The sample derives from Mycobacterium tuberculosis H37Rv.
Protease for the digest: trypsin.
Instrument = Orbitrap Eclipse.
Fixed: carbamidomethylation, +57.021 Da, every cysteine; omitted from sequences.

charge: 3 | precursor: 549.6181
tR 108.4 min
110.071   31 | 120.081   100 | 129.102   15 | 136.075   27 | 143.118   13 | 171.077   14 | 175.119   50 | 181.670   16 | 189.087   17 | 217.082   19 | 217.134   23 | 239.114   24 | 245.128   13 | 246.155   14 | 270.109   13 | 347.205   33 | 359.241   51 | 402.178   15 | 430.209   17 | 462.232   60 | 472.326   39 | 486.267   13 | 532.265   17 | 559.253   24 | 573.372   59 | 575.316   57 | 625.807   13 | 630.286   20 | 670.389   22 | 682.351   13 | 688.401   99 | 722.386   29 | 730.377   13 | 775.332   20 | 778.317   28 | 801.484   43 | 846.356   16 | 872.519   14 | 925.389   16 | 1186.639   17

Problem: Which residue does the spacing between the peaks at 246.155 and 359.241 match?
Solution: The spacing comes out at 113.086. That corresponds to leucine or isoleucine (L/I), residue mass 113.084.

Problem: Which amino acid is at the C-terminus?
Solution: That is arginine (R).

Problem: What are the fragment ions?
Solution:
175.12,y1
246.16,y2
359.24,y3
472.33,y4
573.37,y5
688.40,y6
801.48,y7
872.52,y8
1186.64,y11
217.08,b2
775.33,b7
846.36,b8
670.39,y6-H2O
189.09,a2
217.13,int(PF-CO)
245.13,int(PF)
430.21,int(PFGQ)
559.25,int(PFGQE)
630.29,int(PFGQEA)
120.08,immonium F

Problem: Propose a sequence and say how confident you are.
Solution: TDPFGQEALDTLLAR (prob. 0.99)

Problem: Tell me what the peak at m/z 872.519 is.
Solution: The identity of the m/z 872.519 peak is y8: the last 8 residues (ALDTLLAR), charge 1+.

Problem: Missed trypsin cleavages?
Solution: None were missed.